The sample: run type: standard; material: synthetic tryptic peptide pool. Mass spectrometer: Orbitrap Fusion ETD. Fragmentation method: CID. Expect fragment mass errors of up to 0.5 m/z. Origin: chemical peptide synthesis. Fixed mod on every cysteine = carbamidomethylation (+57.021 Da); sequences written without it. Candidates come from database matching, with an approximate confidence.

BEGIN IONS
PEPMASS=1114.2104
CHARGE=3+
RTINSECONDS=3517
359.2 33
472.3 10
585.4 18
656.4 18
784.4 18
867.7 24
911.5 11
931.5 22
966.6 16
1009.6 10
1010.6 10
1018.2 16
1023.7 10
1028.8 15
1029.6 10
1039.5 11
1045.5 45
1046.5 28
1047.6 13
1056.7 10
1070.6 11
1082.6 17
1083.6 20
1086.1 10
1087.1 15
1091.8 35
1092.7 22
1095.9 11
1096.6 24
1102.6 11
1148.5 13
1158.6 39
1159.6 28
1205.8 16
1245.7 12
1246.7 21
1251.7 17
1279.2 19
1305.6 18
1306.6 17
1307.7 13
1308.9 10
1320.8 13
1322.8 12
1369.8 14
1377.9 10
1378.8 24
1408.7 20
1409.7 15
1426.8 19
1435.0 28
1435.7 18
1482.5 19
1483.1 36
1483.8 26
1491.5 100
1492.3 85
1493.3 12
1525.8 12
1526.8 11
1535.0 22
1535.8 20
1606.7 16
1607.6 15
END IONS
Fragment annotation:
359.2 y3
472.3 y4
585.4 y5
656.4 y6
784.4 y7
931.5 y8
1046.5 y9
1159.6 y10
1322.8 y11
1409.7 y12
1246.7 y22^2+
1045.5 b9
1158.6 b10
1305.6 b11
1606.7 b14
966.6 b17^2+
1205.8 b21^2+
1279.2 b22^2+
1378.8 b24^2+
1082.6 b19-H2O^2+
1369.8 b24-H2O^2+
1009.6 y18-H2O^2+ or b18^2+
1091.8 b19^2+ or y19^2+
1148.5 y20^2+ or b20^2+
1483.1 b26-H2O^2+ or b26-NH3^2+
1491.5 b26^2+ or b13
1047.6 y9 M+1
1306.6 b11 M+1
1607.6 b14 M+1
Peptide matches:
1. SEECSQKPVLFGEDPLDSYLN(+0.98)FQALISPR (high, 85%)
2. SEECSQ(+0.98)KPVLFGEDPLDSYLNFQALISPR (very low, 10%)
Localization is not certain.
Precursor error: +3.7 ppm
Share of listed intensity explained: 53%
Backbone bonds with an ion: 15 of 28
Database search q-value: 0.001
Precursor neutral mass: 3339.609 Da
Order taken from the database: S1-K7, P8-V9, G12-D14, P15-D17, S27-R29